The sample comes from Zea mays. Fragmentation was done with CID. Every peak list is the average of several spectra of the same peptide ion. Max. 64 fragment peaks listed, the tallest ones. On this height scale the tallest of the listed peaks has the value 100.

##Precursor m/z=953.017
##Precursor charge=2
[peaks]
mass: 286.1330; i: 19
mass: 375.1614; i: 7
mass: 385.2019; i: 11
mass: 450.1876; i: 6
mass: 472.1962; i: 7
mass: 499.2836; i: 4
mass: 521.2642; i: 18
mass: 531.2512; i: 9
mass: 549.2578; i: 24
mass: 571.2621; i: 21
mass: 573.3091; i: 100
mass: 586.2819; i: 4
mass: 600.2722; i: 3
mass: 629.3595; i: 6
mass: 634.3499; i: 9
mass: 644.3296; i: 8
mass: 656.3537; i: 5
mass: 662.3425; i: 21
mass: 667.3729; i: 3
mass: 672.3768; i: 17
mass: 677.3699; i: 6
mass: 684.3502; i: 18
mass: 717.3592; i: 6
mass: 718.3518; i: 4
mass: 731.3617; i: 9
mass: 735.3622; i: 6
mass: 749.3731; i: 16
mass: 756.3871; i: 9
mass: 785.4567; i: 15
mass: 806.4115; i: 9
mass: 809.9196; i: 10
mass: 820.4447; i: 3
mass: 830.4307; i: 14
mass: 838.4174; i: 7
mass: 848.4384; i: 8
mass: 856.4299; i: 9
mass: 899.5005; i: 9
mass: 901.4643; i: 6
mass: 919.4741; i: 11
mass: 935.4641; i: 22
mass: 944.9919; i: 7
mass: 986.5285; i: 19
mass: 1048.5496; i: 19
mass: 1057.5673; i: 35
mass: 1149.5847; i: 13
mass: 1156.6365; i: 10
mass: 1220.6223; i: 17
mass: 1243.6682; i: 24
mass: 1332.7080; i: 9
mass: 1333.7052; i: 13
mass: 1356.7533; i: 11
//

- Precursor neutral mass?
  It comes to 1904.019 Da, via (m/z − 1.00728) × 2.

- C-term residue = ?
  Arginine [R].

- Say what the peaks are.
  375.1614 → b4-H2O
450.1876 → b5
521.2642 → a6
531.2512 → b6-H2O
549.2578 → b6
573.3091 → y5
634.3499 → a7
644.3296 → b7-H2O
662.3425 → b7
672.3768 → y6
731.3617 → b8-H2O
749.3731 → b8
785.4567 → y7
820.4447 → a9
830.4307 → b9-H2O
848.4384 → b9
899.5005 → y8
901.4643 → b10-H2O
919.4741 → b10
986.5285 → y9
1057.5673 → y10
1156.6365 → y11
1243.6682 → y12
1332.7080 → b14
1333.7052 → b14 M+1
1356.7533 → y13

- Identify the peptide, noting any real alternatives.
  YGATGVISVASNLVPGLMR
Estimated confidence: 0.99

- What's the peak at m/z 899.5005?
  m/z 899.5005 is due to y8, that is, the last 8 residues (NLVPGLMR), charge 1+.

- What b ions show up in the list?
  b5, b6, b7, b8, b9, b10 and b14.